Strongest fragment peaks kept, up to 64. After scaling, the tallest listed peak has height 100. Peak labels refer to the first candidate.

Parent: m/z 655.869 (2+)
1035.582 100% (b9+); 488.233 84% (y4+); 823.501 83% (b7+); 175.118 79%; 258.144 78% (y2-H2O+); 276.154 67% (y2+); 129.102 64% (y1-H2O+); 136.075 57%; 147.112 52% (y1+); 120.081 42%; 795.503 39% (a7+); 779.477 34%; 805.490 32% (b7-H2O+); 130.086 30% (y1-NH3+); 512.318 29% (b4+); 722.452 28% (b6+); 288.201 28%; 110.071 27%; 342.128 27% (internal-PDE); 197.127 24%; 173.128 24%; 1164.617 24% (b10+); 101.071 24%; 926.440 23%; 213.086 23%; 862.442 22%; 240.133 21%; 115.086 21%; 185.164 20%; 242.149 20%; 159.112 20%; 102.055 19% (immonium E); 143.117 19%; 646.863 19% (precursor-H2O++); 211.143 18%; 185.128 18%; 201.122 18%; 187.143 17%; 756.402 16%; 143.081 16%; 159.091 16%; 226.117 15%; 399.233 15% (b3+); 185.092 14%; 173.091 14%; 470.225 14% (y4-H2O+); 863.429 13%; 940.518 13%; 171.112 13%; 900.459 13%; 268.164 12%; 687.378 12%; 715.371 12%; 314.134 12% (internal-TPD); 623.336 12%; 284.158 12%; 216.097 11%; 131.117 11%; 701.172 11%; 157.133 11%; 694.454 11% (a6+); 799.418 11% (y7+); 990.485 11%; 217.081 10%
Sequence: RLELPLTPDEK
Confidence: 99%
Lower-ranked matches: none found
Molecular formula: C58H99N15O19
Matched intensity: 49%
Backbone bonds with an ion: 6 of 10
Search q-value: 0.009
Order not shown by the fragments: R1-E3, P5-L6, P8-D9

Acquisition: Calculus prewashed and demineralised in EDTA or HCl; pellet extracted with GuHCl; soluble/insoluble fractions processed by 3 kDa ultrafiltration, acetone precipitation or SP3 beads; reduced, alkylated, trypsin digested, C18 zip-tip desalted; LC-MS/MS on Orbitrap Elite or Q Exactive. Experimental condition: organism: Homo sapiens; material: ancient dental calculus; protein fraction: insoluble (GuHCl). The enzyme used for digestion was trypsin.